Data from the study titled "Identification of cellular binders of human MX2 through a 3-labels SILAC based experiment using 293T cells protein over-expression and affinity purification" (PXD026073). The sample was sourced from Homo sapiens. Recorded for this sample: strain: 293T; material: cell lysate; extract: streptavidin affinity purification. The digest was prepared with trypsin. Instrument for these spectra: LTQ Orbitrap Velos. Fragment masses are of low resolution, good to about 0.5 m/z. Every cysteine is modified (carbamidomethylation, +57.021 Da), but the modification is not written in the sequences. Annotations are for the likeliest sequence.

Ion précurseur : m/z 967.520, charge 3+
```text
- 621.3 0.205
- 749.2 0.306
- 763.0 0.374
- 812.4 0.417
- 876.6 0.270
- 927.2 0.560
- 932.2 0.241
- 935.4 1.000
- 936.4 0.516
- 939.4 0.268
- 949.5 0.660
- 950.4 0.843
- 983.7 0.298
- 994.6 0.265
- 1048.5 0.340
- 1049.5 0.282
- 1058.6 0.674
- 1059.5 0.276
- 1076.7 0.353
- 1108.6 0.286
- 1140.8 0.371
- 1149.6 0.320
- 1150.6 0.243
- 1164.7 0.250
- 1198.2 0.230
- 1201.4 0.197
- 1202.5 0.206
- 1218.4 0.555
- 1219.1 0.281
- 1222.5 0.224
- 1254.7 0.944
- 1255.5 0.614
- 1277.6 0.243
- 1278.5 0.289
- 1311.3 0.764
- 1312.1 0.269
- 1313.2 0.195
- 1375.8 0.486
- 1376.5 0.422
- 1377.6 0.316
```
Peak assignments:
621.3  y5
935.4  y7
1048.5  y8
1149.6  y9
1277.6  y10
1376.5  y11
1201.4  b11
763.0  b14 2+
812.4  b15 2+
876.6  b16 2+
927.2  b17 2+
983.7  b18 2+
1076.7  b19 2+
1140.8  b20 2+
1198.2  b21 2+
1254.7  b22 2+
1311.3  b23 2+
1375.8  b24 2+
936.4  y7 M+1
1049.5  y8 M+1
1150.6  y9 M+1
1377.6  y11 M+1
Rank 1: LAIIHCAGYSDPILVQTLWQDIIEK[+4.0251] (confidence 0.99)
Molecular formula: C133H206[2H]4N32O38S; Theoretical neutral mass: 2899.5456 Da; Share of listed intensity explained: 58%; Bonds covered: 12 of 24; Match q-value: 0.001; Protein match: Nuclear pore complex protein Nup155 (NUP155, O75694); Position in protein: 1203-1227; Neutral mass: 2899.538 Da